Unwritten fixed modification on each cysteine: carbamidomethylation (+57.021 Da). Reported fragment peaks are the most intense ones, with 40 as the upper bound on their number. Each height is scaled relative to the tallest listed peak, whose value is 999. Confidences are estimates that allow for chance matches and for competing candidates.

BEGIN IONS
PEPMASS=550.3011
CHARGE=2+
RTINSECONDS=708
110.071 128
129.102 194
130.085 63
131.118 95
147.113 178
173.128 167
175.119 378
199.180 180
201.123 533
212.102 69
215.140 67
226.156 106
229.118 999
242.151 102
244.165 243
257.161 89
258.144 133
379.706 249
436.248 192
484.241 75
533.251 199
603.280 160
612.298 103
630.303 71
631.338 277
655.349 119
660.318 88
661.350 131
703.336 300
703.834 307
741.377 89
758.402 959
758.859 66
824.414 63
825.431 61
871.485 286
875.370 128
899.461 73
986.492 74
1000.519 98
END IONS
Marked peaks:
y1 +K: 147.11
y4 +EEQ: 533.25
y5 +K: 661.35
y6 +P: 758.40
y6^2: 379.71
y7 +L: 871.49
y7^2: 436.25
y8 +E: 1000.52
b2 +VE: 229.12
b7: 825.43
y1-H2O: 129.10
y1-NH3: 130.09
y2-H2O: 257.16
y2-NH3: 258.14
y6-NH3: 741.38
a2: 201.12
internal PK: 226.16
internal PKEE: 484.24
internal PKEEQ: 612.30
Possible peptides:
1. VELPKEEQK	99%
PTMs: none; Chemical formula: C48H82N12O17; Mass error: -4.0 ppm; Protein match: Heat shock 70 kDa protein 4 (HSPA4, E1BBY7); Taxon: Bos taurus; Precursor neutral mass: 1098.588 Da; Order not fixed by the main ion series: none

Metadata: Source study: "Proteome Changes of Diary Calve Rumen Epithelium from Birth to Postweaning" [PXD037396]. Species: Bos taurus. Conditions of this sample: strain: Holstein; material: rumen epithelium. Digest: trypsin. Instrument: Q Exactive HF, HCD.